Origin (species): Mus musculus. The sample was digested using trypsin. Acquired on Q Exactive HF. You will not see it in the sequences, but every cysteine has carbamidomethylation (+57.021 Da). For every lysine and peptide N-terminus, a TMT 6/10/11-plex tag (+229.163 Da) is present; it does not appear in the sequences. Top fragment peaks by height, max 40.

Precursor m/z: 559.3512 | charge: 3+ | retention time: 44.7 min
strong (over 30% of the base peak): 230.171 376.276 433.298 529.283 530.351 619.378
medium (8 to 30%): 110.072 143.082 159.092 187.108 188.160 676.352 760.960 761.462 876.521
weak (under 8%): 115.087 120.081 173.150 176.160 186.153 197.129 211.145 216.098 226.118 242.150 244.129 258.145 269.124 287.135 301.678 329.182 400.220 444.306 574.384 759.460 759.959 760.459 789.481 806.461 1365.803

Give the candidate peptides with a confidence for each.
* PSDFIKPGK (confidence 0.99)

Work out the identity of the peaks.
376.276 -> y1; 433.298 -> y2; 530.351 -> y3; 444.306 -> y4^2; 574.384 -> y6^2; 529.283 -> b3; 676.352 -> b4; 120.081 -> F immonium; 230.171 -> intact tag